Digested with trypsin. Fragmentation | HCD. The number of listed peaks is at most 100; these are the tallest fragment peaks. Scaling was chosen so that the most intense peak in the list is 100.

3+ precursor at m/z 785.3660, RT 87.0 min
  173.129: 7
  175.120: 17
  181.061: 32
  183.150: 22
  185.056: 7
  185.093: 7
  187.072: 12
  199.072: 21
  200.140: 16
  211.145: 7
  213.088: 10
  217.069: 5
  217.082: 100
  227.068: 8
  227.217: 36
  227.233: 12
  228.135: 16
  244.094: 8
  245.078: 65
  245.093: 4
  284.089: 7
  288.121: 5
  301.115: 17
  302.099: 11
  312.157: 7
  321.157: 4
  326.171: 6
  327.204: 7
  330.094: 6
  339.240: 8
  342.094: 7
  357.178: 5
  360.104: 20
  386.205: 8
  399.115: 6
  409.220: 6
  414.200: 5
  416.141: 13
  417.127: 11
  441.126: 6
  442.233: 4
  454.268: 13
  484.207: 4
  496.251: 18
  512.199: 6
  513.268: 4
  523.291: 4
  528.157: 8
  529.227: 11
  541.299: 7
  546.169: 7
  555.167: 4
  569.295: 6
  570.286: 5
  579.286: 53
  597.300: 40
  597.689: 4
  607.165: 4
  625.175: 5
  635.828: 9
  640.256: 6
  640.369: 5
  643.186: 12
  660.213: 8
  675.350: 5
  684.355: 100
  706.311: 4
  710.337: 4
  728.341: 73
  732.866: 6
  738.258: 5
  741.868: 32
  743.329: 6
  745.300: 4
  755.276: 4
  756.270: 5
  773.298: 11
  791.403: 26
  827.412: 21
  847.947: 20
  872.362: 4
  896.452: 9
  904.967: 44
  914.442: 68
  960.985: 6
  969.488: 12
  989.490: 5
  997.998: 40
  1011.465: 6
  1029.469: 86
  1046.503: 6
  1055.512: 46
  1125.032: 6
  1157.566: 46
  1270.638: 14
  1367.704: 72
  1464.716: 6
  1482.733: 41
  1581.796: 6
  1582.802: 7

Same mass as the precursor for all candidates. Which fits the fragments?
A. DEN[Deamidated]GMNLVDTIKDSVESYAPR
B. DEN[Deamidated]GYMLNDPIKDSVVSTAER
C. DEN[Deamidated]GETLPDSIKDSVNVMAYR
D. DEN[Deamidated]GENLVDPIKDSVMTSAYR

Option D.

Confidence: firm
Fragment matches: 175.120 [y1], 183.150 [internal PI-CO], 185.093 [internal DP-CO], 187.072 [internal GE], 200.140 [internal NL-CO], 211.145 [internal PI], 213.088 [internal DP], 217.082 [a2], 227.068 [b2-H2O], 228.135 [internal NL], 244.094 [internal EN], 245.078 [b2], 284.089 [internal EN[Deamidated]G-H2O], 301.115 [internal GEN], 302.099 [internal EN[Deamidated]G], 312.157 [internal VDP], 321.157 [y2-NH3], 326.171 [internal DPI], 327.204 [internal NLV], 339.240 [internal PIK], 342.094 [b3-H2O], 357.178 [internal ENL], 360.104 [b3], 399.115 [b4-H2O], 409.220 [y3], 414.200 [internal GENL], 416.141 [internal N[Deamidated]GEN], 417.127 [b4], 442.233 [internal NLVD], 454.268 [internal DPIK], 496.251 [y4], 528.157 [b5-H2O], 541.299 [internal PIKDS], 546.169 [b5], 570.286 [y10-H2O++], 579.286 [y10++], 597.300 [y5], 635.828 [y11++], 640.369 [internal PIKDSV], 643.186 [b6-NH3], 660.213 [b6], 675.350 [y12-H2O++], 684.355 [y12++], 710.337 [y6-H2O], 728.341 [y6], 732.866 [y13-H2O++], 741.868 [y13++], 745.300 [a7], 756.270 [b7-NH3], 773.298 [b7], 791.403 [y14++], 827.412 [y7], 847.947 [y15++], 872.362 [b8], 896.452 [y16-NH3++], 904.967 [y16++], 914.442 [y8], 969.488 [y17++], 989.490 [y18-NH3++], 997.998 [y18++], 1011.465 [y9-H2O], 1029.469 [y9], 1046.503 [y19-H2O++], 1055.512 [y19++], 1157.566 [y10], 1270.638 [y11], 1367.704 [y12], 1464.716 [y13-H2O], 1482.733 [y13], 1581.796 [y14], 1582.802 [y14 iso1]